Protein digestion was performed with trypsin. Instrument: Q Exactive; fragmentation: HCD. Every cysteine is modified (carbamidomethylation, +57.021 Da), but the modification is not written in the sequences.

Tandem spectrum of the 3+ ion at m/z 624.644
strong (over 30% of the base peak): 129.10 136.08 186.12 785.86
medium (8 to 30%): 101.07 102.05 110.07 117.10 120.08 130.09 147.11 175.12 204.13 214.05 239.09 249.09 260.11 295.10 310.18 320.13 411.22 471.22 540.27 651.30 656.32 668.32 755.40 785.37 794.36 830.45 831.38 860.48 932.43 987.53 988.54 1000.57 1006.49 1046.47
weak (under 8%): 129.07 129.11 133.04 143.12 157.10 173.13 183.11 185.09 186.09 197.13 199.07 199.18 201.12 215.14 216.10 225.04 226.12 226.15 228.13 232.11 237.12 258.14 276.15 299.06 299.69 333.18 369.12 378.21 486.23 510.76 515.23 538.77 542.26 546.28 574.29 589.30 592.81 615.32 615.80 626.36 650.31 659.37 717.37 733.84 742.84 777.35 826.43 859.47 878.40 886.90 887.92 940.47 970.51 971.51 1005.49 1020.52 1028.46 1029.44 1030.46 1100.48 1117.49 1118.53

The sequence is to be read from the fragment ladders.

The precursor appears at m/z 624.644 with charge 3+; its neutral mass is 1870.910 Da.

For the y series, read from the C-terminus and start from water plus a proton (19.018):
y1 147.11: +128.09 = K
y2 310.18: +163.07 = Y
y3 411.22: +101.04 = T
y4 540.27: +129.05 = E
y5 668.32: +128.05 = Q
y6 831.38: +163.06 = Y
y7 932.43: +101.05 = T
y8 1046.47: +114.04 = N
y9 1117.49: +71.02 = A
From the end of the y ladder to the whole peptide (MH+): 754.43 = unidentified residues

From the N-terminus, the b series, with one proton (1.007) as its origin:
b(n) 157.10: +156.09 = tentatively R, or G + V, order unknown
b(n) 626.36: +469.26 = unidentified residues
b(n) 755.40: +129.04 = E
b(n) 826.43: +71.03 = A
b(n) 940.47: +114.04 = N

These singly charged ions give only part of the sequence: [156.09][469.26]EANTYQETYK.

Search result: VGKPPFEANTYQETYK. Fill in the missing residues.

156.09: VG, 156.090 by calculation
469.26: KPPF, 469.269 by calculation
The peptide's calculated mass is 1870.910 Da.

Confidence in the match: 99%
Assignments:
- Q immonium, 101.07
- E immonium, 102.05
- F immonium, 120.08
- a2, 129.10
- y1-NH3, 130.09
- Y immonium, 136.08
- y1, 147.11
- b2, 157.10
- b4-NH3 2+, 183.11
- internal AN, 186.09
- internal GK, 186.12
- internal NT, 216.10
- internal KP, 226.15
- y2, 310.18
- b7 2+, 378.21
- y3, 411.22
- internal PPFE, 471.22
- y8-NH3 2+, 515.23
- y4, 540.27
- internal PPFEA, 542.26
- b6, 626.36
- y5-H2O, 650.31
- y5-NH3, 651.30
- y5, 668.32
- b7, 755.40
- y13-H2O 2+, 785.37
- y13-NH3 2+, 785.86
- y13 2+, 794.36
- b8, 826.43
- y6, 831.38
- y15-NH3 2+, 878.40
- y7, 932.43
- b9, 940.47
- y8-H2O, 1028.46
- y8-NH3, 1029.44
- y8, 1046.47
- y9-NH3, 1100.48
- y9, 1117.49